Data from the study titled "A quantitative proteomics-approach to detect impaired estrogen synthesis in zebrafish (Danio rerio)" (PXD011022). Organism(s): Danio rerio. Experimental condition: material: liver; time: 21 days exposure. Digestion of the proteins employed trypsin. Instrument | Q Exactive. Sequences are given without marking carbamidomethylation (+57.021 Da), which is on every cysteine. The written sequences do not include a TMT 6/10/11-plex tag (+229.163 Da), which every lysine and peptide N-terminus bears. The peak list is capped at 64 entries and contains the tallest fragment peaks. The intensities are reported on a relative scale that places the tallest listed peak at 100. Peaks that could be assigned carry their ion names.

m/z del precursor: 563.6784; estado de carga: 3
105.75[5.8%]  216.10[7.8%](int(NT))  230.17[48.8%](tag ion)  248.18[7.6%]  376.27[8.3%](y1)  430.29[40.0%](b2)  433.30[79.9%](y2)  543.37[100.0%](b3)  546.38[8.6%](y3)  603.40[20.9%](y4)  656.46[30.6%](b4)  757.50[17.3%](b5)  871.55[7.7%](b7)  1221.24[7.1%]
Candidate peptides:
1. TVLITGGNTGIGK: 0.99
Modifications: only the fixed ones
Precursor error: -6.2 ppm
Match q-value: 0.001
Protein match: Uncharacterized protein isoform X1 (si:ch211-107o10.3, A0A8M2BG52)
Protein positions: 51-63